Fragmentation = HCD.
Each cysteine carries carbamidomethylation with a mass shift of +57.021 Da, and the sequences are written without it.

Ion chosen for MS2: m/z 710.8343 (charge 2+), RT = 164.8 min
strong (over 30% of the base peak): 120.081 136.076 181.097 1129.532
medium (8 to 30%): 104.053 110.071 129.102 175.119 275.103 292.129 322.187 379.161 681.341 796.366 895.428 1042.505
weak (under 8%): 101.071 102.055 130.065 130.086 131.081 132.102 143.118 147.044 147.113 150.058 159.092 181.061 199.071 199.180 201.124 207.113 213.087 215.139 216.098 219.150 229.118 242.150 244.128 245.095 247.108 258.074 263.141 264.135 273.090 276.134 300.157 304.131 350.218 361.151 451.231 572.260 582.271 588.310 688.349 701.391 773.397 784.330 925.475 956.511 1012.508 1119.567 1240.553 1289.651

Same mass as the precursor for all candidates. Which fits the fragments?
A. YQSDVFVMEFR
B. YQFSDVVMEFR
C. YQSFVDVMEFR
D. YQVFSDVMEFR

Answer: C (YQSFVDVMEFR). A count of matched b and y ions gives 9 for A, 8 for B, 11 for C and 8 for D.

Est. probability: 99%
Labelled peaks:
mz,ion
175.119,y1+
322.187,y2+
451.231,y3+
582.271,y4+
681.341,y5+
796.366,y6+
895.428,y7+
1042.505,y8+
1129.532,y9+
292.129,b2+
379.161,b3+
1240.553,y10-NH3+
275.103,b2-NH3+
361.151,b3-H2O+
264.135,a2+
216.098,internal QS
101.071,immonium Q
102.055,immonium E
104.053,immonium M
120.081,immonium F
136.076,immonium Y